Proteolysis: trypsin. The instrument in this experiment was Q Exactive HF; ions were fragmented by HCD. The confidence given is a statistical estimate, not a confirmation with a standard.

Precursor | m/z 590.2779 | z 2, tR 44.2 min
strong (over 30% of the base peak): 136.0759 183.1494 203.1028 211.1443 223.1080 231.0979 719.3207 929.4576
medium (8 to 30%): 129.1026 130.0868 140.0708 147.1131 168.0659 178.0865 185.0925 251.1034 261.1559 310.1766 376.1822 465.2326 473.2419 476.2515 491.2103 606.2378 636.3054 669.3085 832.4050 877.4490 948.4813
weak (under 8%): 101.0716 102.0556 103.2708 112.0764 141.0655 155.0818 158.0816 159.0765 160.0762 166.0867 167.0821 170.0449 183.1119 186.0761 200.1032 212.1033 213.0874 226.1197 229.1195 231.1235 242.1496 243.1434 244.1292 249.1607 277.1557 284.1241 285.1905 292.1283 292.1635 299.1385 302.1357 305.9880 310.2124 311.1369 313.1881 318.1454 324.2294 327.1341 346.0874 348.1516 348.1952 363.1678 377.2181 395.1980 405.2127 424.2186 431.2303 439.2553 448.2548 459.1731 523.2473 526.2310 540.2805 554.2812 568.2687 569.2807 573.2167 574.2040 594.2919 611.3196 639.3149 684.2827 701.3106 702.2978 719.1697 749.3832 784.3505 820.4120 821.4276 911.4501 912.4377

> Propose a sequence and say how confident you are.
1. SYPILDDDNK (high, 99%)

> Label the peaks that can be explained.
129.1026 (y1-H2O), 130.0868 (y1-NH3), 136.0759 (immonium Y), 147.1131 (y1), 223.1080 (a2), 243.1434 (y2-H2O), 244.1292 (y2-NH3), 251.1034 (b2), 261.1559 (y2), 324.2294 (internal PIL), 346.0874 (internal DDD), 348.1516 (b3), 376.1822 (y3), 439.2553 (internal PILD), 459.1731 (internal LDDD), 465.2326 (y8²⁺), 491.2103 (y4), 554.2812 (internal PILDD), 606.2378 (y5), 669.3085 (internal PILDDD), 701.3106 (y6-H2O), 702.2978 (y6-NH3), 719.3207 (y6), 832.4050 (y7), 911.4501 (y8-H2O), 912.4377 (y8-NH3), 929.4576 (y8)
Likely also present: TEAGALYYYK, 2+, precursor 589.79. Ions: 231.0979 (b2), 302.1357 (b3), 310.1766 (y2), 473.2419 (y3), 636.3054 (y4), 749.3832 (y5), 877.4490 (y7), 948.4813 (y8)